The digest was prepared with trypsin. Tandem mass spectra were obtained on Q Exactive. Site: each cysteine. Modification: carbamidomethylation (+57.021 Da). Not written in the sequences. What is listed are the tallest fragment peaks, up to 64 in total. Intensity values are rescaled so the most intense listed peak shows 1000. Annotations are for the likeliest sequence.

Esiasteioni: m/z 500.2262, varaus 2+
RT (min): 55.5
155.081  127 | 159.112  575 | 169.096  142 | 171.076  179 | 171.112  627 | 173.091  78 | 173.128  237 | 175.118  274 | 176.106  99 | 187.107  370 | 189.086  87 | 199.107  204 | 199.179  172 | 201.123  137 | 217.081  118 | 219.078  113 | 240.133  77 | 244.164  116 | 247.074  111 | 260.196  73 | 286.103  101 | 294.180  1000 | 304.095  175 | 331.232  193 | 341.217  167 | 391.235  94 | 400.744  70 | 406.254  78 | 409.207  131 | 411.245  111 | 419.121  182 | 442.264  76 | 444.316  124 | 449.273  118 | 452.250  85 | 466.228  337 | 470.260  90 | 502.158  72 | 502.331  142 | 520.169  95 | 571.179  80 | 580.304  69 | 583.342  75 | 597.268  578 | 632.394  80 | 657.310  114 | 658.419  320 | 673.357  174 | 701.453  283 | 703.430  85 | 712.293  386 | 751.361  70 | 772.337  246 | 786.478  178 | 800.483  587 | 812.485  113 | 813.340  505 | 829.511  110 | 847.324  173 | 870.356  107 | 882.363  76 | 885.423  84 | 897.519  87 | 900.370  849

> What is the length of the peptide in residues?
It has 9 residues.

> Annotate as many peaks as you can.
159.11 (a(2)), 169.10 (b(2)-H2O), 187.11 (b(2)), 294.18 (y(2)), 304.10 (int. DMG), 409.21 (y(3)), 419.12 (int. DMGD), 466.23 (y(4)), 597.27 (y(5)), 712.29 (y(6)), 813.34 (y(7)), 882.36 (y(8)-H2O), 900.37 (y(8))

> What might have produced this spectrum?
VSTDMGDFK
Chance of being right: 0.99

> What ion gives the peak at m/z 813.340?
The identity of the m/z 813.340 peak is y(7): the last 7 residues (TDMGDFK), charge 1+.